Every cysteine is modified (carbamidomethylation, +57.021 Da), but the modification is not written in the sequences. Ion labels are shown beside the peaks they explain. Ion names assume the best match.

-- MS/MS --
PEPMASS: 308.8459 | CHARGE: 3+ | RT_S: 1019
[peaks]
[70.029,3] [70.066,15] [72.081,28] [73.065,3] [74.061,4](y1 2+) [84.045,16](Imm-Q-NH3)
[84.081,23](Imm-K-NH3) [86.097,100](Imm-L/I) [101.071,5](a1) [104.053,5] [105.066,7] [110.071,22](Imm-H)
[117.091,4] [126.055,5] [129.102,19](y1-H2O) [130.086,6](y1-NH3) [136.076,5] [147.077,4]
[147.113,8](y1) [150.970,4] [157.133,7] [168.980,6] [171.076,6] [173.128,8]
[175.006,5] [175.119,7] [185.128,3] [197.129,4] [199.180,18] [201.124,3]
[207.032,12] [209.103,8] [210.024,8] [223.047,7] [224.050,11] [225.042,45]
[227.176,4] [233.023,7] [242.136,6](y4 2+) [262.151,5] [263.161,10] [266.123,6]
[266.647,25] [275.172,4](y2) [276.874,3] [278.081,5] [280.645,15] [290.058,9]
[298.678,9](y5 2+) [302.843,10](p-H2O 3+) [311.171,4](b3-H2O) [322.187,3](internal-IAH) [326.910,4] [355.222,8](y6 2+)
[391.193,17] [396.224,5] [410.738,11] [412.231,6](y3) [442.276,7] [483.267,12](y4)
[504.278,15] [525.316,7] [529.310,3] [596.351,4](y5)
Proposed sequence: QSLIAHQK
How sure: 0.99
Mods: none
Chemical formula: C40H69N13O12
Theoretical neutral mass: 923.5189 Da
Precursor error: -3.2 ppm
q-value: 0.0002
Protein: Zinc finger protein 569 (ZNF569, Q5MCW4)
Organism: Homo sapiens
Precursor neutral mass: 923.516 Da

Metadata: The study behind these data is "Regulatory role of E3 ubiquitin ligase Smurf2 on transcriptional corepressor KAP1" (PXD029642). Organism: Homo sapiens. Experimental condition: strain: HEK293T; material: cells; genotype: FLAG-KAP1 overexpression. The sample was digested using trypsin. Fragmentation by HCD; spectra measured on Q Exactive.